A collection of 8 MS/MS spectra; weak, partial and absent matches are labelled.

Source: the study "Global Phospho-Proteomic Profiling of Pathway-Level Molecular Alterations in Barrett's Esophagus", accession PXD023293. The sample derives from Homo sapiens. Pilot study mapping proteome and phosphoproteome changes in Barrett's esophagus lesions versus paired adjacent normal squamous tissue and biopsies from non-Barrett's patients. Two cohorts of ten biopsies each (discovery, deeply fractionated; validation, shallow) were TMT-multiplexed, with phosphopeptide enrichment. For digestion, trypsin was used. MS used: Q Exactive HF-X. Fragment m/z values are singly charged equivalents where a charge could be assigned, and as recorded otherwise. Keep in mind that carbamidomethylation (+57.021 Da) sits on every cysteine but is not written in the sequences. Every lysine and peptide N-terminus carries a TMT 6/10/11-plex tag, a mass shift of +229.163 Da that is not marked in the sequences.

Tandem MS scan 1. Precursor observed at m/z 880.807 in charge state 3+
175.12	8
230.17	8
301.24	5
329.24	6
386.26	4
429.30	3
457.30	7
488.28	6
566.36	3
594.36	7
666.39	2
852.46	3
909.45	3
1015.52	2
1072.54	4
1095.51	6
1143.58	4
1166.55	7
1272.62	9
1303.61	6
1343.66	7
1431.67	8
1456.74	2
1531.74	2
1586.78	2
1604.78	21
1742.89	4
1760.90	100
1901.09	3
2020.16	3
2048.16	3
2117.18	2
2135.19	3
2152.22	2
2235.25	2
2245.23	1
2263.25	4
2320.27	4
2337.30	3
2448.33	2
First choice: QTRPILKEQSSSSFSQGQSS (90%)
Assignments:
1901.09	b13
2048.16	b14
2135.19	b15
2263.25	b16
2320.27	b17
2448.33	b18
2117.18	b15-H2O
2245.23	b16-H2O
2020.16	a14
2235.25	a16
230.17	whole tag

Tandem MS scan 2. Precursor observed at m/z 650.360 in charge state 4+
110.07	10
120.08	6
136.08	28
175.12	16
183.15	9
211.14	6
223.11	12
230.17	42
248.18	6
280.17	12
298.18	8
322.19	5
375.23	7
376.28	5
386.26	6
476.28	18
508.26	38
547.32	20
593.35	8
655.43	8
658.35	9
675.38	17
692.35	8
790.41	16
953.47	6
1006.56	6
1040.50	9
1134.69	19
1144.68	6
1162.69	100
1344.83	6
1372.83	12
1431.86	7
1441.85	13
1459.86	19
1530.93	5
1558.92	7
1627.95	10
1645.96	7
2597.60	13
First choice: YDPSLKPLSVSYDQATSLR (99%)
Assignments:
175.12	y1
375.23	y3
476.28	y4
547.32	y5
675.38	y6
790.41	y7
953.47	y8
1040.50	y9
508.26	b2
692.35	b4
1162.69	b6
1372.83	b8
1459.86	b9
1558.92	b10
1645.96	b11
658.35	y6-NH3
1144.68	b6-H2O
1441.85	b9-H2O
1627.95	b11-H2O
1134.69	a6
1344.83	a8
1431.86	a9
1530.93	a10
183.15	PL-CO internal
211.14	PL internal
280.17	PSL-H2O internal
298.18	PSL internal
655.43	PSLK internal
136.08	immonium Y
230.17	whole tag

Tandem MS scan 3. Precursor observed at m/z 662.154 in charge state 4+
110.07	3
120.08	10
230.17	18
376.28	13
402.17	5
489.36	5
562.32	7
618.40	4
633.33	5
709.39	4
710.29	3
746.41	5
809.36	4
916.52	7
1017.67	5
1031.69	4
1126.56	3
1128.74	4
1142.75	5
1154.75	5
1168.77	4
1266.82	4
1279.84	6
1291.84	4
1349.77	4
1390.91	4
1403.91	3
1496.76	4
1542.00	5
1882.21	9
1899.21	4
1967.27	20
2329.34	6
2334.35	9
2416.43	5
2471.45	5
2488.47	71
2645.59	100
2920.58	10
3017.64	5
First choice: YEEIVKEVSTYIKK (60%)
Assignments:
376.28	y1
1882.21	y10
1349.77	b7
2645.59	precursor
230.17	whole tag

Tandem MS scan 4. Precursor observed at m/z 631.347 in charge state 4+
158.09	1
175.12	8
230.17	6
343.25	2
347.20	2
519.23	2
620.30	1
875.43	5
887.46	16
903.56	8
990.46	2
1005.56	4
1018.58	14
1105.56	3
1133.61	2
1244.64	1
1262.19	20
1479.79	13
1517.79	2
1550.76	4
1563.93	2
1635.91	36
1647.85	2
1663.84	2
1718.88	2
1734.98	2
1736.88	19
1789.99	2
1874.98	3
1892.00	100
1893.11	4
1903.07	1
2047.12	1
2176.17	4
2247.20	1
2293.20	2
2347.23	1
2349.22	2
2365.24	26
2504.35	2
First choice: SSEKDSAKDPGISGEATR (90%)
Assignments:
175.12	y1
347.20	y3
620.30	y6
887.46	y9
1005.56	b5
1635.91	b9
1789.99	b11
1903.07	b12
2047.12	b14
2176.17	b15
2247.20	b16
158.09	y1-NH3
230.17	whole tag

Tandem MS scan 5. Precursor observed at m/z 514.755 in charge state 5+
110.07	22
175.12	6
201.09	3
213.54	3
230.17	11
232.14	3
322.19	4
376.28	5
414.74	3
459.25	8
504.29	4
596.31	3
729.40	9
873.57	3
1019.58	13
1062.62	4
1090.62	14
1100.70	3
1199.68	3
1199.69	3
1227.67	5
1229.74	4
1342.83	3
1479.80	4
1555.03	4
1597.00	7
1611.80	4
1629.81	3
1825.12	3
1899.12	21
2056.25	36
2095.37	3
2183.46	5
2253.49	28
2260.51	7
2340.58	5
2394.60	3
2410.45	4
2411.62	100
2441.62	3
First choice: AKKPAGAAKKPK (60%)
Assignments:
376.28	y1
1555.03	y9
230.17	whole tag

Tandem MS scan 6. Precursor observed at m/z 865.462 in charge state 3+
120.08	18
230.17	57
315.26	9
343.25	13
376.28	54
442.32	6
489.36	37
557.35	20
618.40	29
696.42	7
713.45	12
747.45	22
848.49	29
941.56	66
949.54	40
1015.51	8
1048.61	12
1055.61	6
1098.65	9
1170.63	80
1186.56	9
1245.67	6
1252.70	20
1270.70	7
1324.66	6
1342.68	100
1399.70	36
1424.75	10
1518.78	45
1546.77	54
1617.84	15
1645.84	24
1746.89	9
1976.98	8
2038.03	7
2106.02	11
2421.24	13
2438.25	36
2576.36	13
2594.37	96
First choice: IVDRIDNDGDGFVTTEELK (99%)
Assignments:
376.28	y1
489.36	y2
618.40	y3
747.45	y4
848.49	y5
949.54	y6
1048.61	y7
1252.70	y9
1424.75	y11
2038.03	y16
343.25	b1
442.32	b2
557.35	b3
713.45	b4
941.56	b6
1055.61	b7
1170.63	b8
1342.68	b10
1399.70	b11
1546.77	b12
1645.84	b13
1746.89	b14
1976.98	b16
2106.02	b17
696.42	b4-NH3
1324.66	b10-H2O
315.26	a1
1518.78	a12
1617.84	a13
2594.37	precursor
120.08	immonium F
230.17	whole tag

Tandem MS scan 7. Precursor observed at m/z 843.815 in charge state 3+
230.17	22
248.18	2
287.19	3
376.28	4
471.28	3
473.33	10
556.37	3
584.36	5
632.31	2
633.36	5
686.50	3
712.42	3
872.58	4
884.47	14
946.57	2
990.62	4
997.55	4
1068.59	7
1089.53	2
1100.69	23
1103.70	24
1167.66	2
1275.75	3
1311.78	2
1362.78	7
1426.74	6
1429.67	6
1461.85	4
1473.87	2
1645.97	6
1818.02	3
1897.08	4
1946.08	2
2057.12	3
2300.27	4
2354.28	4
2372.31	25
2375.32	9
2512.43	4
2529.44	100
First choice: GPSLQGDLAVSGDIKCPK (99%)
Assignments:
376.28	y1
473.33	y2
633.36	y3
990.62	y4
1103.70	y5
1275.75	y7
1362.78	y8
1461.85	y9
1645.97	y11
1818.02	y13
1946.08	y14
287.19	b1
471.28	b3
584.36	b4
712.42	b5
884.47	b7
997.55	b8
1068.59	b9
1167.66	b10
1426.74	b13
1897.08	b15
2057.12	b16
556.37	a4
2529.44	precursor
230.17	whole tag

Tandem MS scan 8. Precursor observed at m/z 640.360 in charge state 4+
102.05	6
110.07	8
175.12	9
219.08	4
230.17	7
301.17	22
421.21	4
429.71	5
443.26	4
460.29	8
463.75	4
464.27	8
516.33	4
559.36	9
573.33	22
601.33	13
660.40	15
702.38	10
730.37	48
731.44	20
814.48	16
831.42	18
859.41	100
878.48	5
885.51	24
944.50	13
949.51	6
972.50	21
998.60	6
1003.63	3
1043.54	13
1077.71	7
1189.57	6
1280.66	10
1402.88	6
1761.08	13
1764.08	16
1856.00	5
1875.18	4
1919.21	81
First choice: TAKPFPGSVNQPATPFSPTR (60%)
Assignments:
175.12	y1
1003.63	b5
859.41	y8-NH3
230.17	whole tag